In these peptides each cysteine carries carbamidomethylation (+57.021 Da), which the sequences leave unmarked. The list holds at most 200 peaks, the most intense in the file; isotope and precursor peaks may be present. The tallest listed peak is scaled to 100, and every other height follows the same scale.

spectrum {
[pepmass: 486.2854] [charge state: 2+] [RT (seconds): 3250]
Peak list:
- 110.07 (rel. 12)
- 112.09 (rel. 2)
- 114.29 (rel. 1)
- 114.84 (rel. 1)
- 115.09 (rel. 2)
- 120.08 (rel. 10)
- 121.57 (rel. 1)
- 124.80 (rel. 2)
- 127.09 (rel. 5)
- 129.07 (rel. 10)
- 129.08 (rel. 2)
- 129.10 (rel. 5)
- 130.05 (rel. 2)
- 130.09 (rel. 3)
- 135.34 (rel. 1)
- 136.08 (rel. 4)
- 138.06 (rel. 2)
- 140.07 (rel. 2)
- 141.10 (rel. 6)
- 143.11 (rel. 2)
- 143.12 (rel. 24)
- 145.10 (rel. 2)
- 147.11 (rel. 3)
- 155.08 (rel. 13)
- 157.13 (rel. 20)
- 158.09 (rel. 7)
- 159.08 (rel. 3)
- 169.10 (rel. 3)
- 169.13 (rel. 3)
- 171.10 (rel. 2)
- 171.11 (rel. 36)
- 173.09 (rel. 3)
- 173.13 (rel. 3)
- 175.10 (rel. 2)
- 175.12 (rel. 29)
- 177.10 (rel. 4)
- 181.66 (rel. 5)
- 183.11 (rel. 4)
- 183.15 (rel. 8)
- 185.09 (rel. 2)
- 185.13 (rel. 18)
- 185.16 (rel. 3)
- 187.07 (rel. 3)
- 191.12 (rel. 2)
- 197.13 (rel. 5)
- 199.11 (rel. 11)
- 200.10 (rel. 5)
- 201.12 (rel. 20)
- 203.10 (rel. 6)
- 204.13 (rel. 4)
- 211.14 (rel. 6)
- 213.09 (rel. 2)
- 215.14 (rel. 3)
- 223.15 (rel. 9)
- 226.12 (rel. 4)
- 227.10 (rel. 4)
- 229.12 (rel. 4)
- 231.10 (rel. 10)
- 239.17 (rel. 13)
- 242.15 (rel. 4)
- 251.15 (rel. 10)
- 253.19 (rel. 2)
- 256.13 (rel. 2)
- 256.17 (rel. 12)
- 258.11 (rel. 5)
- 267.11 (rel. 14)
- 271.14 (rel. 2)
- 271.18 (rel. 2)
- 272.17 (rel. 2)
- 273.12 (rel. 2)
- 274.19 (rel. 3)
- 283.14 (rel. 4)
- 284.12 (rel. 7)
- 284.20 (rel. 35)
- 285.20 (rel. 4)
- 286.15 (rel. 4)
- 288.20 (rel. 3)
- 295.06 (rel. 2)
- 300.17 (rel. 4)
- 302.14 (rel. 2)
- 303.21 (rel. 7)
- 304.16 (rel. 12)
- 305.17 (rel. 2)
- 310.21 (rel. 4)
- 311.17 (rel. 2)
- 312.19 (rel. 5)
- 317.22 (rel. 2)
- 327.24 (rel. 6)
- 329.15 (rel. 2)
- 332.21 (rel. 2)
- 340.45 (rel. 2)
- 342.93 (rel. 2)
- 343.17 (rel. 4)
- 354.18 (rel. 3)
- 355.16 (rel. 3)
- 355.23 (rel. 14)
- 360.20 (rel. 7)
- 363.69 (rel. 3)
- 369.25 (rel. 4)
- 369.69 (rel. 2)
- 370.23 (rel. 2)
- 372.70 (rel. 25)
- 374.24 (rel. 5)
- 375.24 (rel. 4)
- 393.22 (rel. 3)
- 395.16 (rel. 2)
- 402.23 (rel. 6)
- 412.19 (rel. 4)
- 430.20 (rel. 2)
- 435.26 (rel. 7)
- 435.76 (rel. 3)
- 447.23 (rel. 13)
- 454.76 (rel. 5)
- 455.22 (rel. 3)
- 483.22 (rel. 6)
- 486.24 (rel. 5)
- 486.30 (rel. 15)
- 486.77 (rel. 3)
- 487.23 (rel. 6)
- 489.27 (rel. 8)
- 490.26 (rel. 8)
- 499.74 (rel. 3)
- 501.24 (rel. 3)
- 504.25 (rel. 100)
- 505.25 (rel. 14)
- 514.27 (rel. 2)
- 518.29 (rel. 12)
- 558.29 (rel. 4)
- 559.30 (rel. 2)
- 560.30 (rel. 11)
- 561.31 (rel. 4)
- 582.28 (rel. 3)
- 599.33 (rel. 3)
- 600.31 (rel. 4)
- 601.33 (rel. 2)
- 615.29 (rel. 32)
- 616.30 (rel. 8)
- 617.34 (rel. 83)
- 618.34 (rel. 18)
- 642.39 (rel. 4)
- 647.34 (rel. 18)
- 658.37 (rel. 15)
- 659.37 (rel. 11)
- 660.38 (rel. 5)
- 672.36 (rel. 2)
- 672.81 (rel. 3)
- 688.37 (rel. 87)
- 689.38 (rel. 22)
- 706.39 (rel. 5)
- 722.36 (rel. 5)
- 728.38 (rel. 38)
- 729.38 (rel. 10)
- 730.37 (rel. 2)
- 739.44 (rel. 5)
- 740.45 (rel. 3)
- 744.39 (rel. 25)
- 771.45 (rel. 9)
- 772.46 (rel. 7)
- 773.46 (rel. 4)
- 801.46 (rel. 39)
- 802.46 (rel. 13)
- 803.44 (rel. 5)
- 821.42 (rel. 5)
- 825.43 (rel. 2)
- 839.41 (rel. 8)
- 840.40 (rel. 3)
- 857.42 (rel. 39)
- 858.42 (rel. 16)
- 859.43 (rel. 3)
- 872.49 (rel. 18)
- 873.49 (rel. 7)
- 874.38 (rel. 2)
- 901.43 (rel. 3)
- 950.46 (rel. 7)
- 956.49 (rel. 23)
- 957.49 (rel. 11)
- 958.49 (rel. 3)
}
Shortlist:
- VALALGSGGAR - 99%
Modifications: none | Chemical formula: C41H74N14O13 | Calculated mass: 970.5560 Da | Precursor mass error: +0.3 ppm | Matched intensity: 43% | Cleavages seen: 8 of 10 | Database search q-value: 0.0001 | Protein: Uncharacterized NTE family protein Rv1063c (Rv1063c, P9WIY9) | Position in protein: 17-27 | Observed mass: 970.556 Da
Annotation:
mz,ion
112.09,imm R-NH3
129.07,int(GA)
143.12,a2
157.13,int(AL-CO)
158.09,y1-NH3
171.11,b2
175.12,y1
185.13,int(AL)
256.17,int(ALA)
284.20,b3
285.20,b3 M+1
286.15,y3-NH3
300.17,y7-H2O^2
327.24,a4
343.17,y4-NH3
355.23,b4
360.20,y4
369.25,int(ALAL)
447.23,y5
504.25,y6
505.25,y6 M+1
599.33,y7-H2O
600.31,y7-NH3
617.34,y7
618.34,y7 M+1
688.37,y8
689.38,y8 M+1
801.46,y9
802.46,y9 M+1
872.49,y10
873.49,y10 M+1
Looks chimeric with: LGAEHESMIDTVR/3 at m/z 486.58, with b3 242.15, y2 274.19, y3 375.24, y4 490.26, y7 821.42, y8 950.46

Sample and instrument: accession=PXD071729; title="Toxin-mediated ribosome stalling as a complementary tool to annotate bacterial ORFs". Taxon: Mycobacterium tuberculosis H37Rv. Proteolysis was carried out with trypsin. Acquired on Orbitrap Eclipse.